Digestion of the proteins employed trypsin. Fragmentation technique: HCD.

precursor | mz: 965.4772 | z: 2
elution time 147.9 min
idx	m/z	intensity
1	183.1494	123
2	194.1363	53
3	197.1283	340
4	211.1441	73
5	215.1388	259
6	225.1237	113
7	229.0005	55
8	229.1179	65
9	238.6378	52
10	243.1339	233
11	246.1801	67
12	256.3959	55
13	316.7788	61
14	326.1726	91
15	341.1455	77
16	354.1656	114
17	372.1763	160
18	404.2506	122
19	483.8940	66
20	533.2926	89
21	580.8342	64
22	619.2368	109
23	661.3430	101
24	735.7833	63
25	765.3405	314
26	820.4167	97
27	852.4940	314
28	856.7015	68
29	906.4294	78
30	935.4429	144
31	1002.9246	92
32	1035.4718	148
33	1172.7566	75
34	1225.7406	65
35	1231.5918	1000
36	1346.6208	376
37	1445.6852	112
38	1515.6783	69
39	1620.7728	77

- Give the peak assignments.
  y6 661.3430, y8 +NM 906.4294, y9 +E 1035.4718, y11 +PV 1231.5918, y12 +D 1346.6208, y13 +V 1445.6852, b2 +EI 243.1339, b3 +E 372.1763, b2-H2O 225.1237, b3-H2O 354.1656, a2 215.1388, internal PV 197.1283, internal VE 229.1179, internal PVE 326.1726

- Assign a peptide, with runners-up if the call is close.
  EIELVDPVENMGAQMVR
Match confidence: 99%

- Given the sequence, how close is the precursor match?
  The expected m/z is 965.4741, making the error +3.2 ppm.